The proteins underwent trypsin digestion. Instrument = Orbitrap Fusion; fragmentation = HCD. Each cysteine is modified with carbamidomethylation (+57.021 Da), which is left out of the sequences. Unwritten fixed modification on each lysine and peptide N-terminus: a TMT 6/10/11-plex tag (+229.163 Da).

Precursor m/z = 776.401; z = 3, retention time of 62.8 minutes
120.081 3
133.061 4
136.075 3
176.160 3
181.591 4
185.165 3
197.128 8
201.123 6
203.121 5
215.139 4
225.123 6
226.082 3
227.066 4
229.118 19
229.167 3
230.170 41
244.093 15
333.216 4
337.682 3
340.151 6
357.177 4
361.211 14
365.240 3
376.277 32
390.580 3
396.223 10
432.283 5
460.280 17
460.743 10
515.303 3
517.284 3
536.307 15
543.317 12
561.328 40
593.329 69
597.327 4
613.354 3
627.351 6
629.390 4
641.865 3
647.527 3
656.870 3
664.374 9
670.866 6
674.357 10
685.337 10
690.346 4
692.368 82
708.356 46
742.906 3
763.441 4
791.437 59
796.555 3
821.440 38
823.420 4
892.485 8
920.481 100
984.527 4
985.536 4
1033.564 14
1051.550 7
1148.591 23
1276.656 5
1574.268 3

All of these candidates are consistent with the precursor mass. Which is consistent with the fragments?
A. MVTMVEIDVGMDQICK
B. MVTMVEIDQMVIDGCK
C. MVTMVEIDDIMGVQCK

Pick B, MVTMVEIDQMVIDGCK. Matched fragment ions of the b and y series: 11 for A, 15 for B and 12 for C.

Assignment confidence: 0.99
Fragment annotation:
- b6, 920.481
- b4, 692.368
- y3, 593.329
- b5, 791.437
- y4, 708.356
- cleaved tag, 230.170
- b3, 561.328
- y5, 821.440
- y1, 376.277
- b8, 1148.591
- internal VE, 229.118
- b2, 460.280
- y2, 536.307
- internal DQ, 244.093
- b1, 361.211
- b7, 1033.564
- b3-H2O, 543.317
- b4-H2O, 674.357
- a4, 664.374
- a6, 892.485
- y7, 1051.550
- internal VT, 201.123
- b9, 1276.656
- a2, 432.283
- a5, 763.441
- internal IDQ, 357.177
- y4-H2O, 690.346
- a1, 333.216